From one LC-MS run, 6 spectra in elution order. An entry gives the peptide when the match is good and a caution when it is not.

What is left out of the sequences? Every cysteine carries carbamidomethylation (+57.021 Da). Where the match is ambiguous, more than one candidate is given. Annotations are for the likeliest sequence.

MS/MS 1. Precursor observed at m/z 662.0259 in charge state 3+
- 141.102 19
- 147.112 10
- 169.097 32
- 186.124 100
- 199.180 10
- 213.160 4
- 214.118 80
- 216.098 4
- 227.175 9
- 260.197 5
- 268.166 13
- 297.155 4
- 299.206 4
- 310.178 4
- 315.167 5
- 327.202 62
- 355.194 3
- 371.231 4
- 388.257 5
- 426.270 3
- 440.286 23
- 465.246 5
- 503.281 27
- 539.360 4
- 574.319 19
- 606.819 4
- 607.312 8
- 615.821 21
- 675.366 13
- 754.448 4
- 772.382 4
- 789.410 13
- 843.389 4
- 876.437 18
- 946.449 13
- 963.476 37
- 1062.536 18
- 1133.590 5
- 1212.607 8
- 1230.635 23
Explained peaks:
147.112 → y1 +K
260.197 → y2 +I
388.257 → y3 +Q
503.281 → y4 +N[+0.9840]
574.319 → y5 +A
675.366 → y6 +T
789.410 → y7 +N
876.437 → y8 +S
963.476 → y9 +S
1062.536 → y10 +V
1133.590 → y11 +A
1230.635 → y12 +P
615.821 → y12(2+)
214.118 → b2 +NV
327.202 → b3 +I
440.286 → b4 +I
539.360 → b5 +V
754.448 → b8 +GGT
371.231 → y3-NH3
772.382 → y7-NH3
946.449 → y9-NH3
1212.607 → y12-H2O
606.819 → y12-H2O(2+)
607.312 → y12-NH3(2+)
310.178 → b3-NH3
186.124 → a2
299.206 → a3
141.102 → internal PA-CO
169.097 → internal PA
199.180 → internal II-CO
213.160 → internal VI
216.098 → internal NT
227.175 → internal II
268.166 → internal PAV
315.167 → internal VGGT
Ranked matches:
* NVIIVGGTPAVSSNTAN[+0.9840]QIK 0.99
Modified residues: deamidation on N17 | Molecular formula: C85H146N24O30 | Error: -3.9 ppm | Bonds covered: 16 of 19 | Taxon: Bacillus subtilis | Order not shown by the fragments: N1-V2, G6-T8

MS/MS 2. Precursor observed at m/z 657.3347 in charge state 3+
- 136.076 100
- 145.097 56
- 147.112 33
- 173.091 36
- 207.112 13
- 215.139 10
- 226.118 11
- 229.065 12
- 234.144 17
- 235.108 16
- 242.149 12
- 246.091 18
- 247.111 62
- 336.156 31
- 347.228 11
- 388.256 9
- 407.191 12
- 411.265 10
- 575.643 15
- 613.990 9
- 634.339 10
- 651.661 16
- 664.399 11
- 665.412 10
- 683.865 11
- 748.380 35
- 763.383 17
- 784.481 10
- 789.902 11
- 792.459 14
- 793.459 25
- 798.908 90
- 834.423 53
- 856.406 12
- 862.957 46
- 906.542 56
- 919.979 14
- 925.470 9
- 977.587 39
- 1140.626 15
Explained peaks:
147.112 → y1 +K
234.144 → y2 +S
347.228 → y3 +L
634.339 → y6 +ASE
763.383 → y7 +E
834.423 → y8 +A
748.380 → y14(2+)
798.908 → y15(2+) +T
862.957 → y16(2+) +K
575.643 → y16(3+)
919.979 → y17(2+) +N
246.091 → b2 +MN
789.902 → y15-H2O(2+)
229.065 → b2-NH3
651.661 → precursor-NH3(3+)
242.149 → internal AVA
Ranked matches:
* MNKTELINAVAEASELSK + a sodium ion in place of a proton (+21.982 Da) (site open) 0.90
Taxon: Bacillus subtilis

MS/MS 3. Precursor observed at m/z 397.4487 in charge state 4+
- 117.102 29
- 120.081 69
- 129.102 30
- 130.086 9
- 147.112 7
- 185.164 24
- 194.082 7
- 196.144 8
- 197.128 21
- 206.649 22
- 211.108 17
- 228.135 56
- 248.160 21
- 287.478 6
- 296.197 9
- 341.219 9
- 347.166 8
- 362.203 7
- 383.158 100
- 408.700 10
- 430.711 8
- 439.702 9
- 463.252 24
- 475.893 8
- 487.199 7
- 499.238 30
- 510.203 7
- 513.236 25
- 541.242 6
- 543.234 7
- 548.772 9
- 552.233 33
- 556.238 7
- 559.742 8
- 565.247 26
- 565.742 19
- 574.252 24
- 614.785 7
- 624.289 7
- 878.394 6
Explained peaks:
147.112 → y1 +K
248.160 → y2 +T
362.203 → y3 +N
463.252 → y4 +T
574.252 → y10(2+)
228.135 → b2 +VQ
341.219 → b3 +L
878.394 → b8
129.102 → y1-H2O
130.086 → y1-NH3
565.247 → y10-H2O(2+)
565.742 → y10-NH3(2+)
614.785 → y11-H2O(2+)
211.108 → b2-NH3
120.081 → imm(F)
Ranked matches:
* VQLVGDDLFVTNTK + a calcium ion in place of two protons (+37.947 Da) (site open) 0.90
Taxon: Bacillus subtilis

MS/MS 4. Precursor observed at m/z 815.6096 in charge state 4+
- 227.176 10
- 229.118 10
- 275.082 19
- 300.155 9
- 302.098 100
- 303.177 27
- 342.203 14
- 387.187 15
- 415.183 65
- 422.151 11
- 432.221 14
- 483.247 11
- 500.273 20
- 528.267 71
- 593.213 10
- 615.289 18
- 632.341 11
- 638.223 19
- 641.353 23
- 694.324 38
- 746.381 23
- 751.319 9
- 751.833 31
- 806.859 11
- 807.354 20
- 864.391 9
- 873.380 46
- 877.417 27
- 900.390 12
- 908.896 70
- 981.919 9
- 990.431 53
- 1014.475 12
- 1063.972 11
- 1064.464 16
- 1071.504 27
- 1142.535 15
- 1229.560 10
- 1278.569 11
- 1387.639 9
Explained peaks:
303.177 → y3 +AGR
432.221 → y4 +E
632.341 → y6 +SL
746.381 → y7 +N
877.417 → y8 +M
1014.475 → y9 +H
1071.504 → y10 +G
1142.535 → y11 +A
1229.560 → y12 +S
615.289 → y12(2+)
1387.639 → y14 +GT
694.324 → y14(2+)
751.833 → y15(2+) +D
873.380 → y17(2+) +DQ
908.896 → y18(2+) +A
990.431 → y19(2+) +Y
1063.972 → y20(2+) +F
302.098 → b3 +DAD
415.183 → b4 +L
528.267 → b5 +L
641.353 → b6 +I
1278.569 → b11
806.859 → y16-H2O(2+)
807.354 → y16-NH3(2+)
900.390 → y18-NH3(2+)
981.919 → y19-NH3(2+)
387.187 → a4
500.273 → a5
227.176 → internal LL
229.118 → internal DL
275.082 → internal CN
300.155 → internal ADL
342.203 → internal DLL
422.151 → internal CNF
Ranked matches:
* DADLLISECNFYADQDGTSAGHMNSLEAGR selected as M+2 0.99
Modified residues: only the fixed ones | Molecular formula: C134H205N39O52S2 | Bonds covered: 19 of 29 | Taxon: Bacillus subtilis | Order not shown by the fragments: D1-D3, S7-N10, D14-Q15, G17-T18, S25-L26, A28-R30

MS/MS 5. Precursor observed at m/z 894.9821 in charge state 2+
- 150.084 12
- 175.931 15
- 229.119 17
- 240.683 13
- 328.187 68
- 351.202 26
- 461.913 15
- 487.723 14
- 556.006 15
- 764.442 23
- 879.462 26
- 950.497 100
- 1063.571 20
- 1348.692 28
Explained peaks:
351.202 → y3 +GFK
764.442 → y7
879.462 → y8 +N[+0.9840]
950.497 → y9 +A
1063.571 → y10 +I
1348.692 → y13 +GNN
229.119 → b2 +LD
328.187 → b3 +V
Ranked matches:
* LDVIGNNIAN[+0.9840]VNTVGFK 0.75
* LDVIGNNIANVN[+0.9840]TVGFK 0.25
Positional isomers that this scan does not fully resolve.
Taxon: Bacillus subtilis

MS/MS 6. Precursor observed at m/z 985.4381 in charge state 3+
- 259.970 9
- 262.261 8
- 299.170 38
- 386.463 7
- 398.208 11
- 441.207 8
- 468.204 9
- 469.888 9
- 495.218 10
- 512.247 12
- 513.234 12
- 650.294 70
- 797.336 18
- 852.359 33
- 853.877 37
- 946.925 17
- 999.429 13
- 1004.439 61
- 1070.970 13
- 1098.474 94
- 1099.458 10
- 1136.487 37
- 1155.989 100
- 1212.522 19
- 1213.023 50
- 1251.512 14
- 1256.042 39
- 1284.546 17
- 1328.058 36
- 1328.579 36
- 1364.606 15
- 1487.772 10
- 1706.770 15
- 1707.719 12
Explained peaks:
650.294 → y6
852.359 → y8 +SD
999.429 → y9 +F
1136.487 → y10 +H
1251.512 → y11 +D
1364.606 → y12 +I
797.336 → y14(2+) +ND
1706.770 → y15 +L
853.877 → y15(2+)
946.925 → y17(2+) +SV
1004.439 → y18(2+) +D
1098.474 → y20(2+) +GM
1155.989 → y21(2+) +D
1212.522 → y22(2+) +L
1256.042 → y23(2+) +S
1284.546 → y24(2+) +G
1328.058 → y25(2+) +S
299.170 → b3 +ALN
512.247 → b6-H2O
513.234 → b6-NH3
1213.023 → y22(2+) iso1
Ranked matches:
* ALNSGSLDGMDSVLNDIDHFSDGMSAER selected as M+1 0.99
Modified residues: none | Molecular formula: C120H189N35O48S2 | Bonds covered: 16 of 27 | Taxon: Bacillus subtilis | Order not shown by the fragments: A1-N3, G9-M10, S12-V13, N15-D16, S21-D22, G23-R28

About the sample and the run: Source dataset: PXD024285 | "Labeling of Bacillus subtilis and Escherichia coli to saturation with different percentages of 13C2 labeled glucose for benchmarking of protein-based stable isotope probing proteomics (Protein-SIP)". The study's record names Escherichia coli and Bacillus subtilis subsp. subtilis 6051-HGW. Sample details: strain: ATCC 6051; material: cells; medium: Bacillus minimal medium with glucose; treatment: glucose-2-13C labeling; dose: 0% 13C2 glucose (natural abundance). Proteolysis was carried out with trypsin. The instrument in this experiment was Q Exactive Plus; ions were fragmented by HCD.